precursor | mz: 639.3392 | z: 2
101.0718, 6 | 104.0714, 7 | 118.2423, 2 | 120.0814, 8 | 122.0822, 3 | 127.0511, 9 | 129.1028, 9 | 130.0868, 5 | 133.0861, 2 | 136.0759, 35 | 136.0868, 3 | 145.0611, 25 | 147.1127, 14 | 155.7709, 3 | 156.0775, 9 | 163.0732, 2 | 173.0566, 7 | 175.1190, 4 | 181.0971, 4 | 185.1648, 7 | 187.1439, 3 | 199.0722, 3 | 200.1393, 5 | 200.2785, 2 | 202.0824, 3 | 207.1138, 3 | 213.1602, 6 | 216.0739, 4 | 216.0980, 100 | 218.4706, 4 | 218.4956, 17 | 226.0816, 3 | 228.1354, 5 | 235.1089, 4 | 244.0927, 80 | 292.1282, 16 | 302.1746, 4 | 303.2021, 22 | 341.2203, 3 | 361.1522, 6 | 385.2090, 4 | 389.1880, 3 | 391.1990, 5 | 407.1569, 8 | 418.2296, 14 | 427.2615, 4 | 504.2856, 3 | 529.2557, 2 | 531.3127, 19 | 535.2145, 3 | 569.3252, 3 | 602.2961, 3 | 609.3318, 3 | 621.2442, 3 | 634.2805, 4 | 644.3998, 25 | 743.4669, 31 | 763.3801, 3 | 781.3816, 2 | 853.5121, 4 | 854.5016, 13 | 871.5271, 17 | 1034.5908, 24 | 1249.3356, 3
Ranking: {"[+57.0215]-DAYQVILDGVK": 0.80, "D[+57.0215]AYQVILDGVK": 0.10}
Organism: Homo sapiens; Neutral mass: 1276.664 Da
Labelled peaks, assuming the first: 216.0980 = a2+, 244.0927 = b2+, 136.0759 = imm Y, 743.4669 = y7+, 644.3998 = y6+, 145.0611 = a1+, 1034.5908 = y9+, 303.2021 = y3+, 531.3127 = y5+, 871.5271 = y8+, 292.1282 = int(YQ), 147.1127 = y1+, 418.2296 = y4+, 854.5016 = y8-NH3+, 129.1028 = y1-H2O+, 407.1569 = b3+, 173.0566 = b1+, 185.1648 = int(VI-CO), 101.0718 = imm Q, 213.1602 = int(VI), 391.1990 = int(YQV), 200.1393 = int(QV-CO), 228.1354 = int(QV), 130.0868 = y1-NH3+, 385.2090 = int(LDGV), 634.2805 = b5+, 235.1089 = int(AY), 427.2615 = y8-H2O++, 853.5121 = y8-H2O+, 504.2856 = int(YQVI), 341.2203 = int(QVI), 535.2145 = b4+, 226.0816 = b2-H2O+, 207.1138 = int(AY-CO)

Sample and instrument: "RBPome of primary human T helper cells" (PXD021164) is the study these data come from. Sampled organism(s): Homo sapiens. Digestion protease: trypsin. Peptides were fragmented with HCD and the spectra were recorded on Q Exactive HF.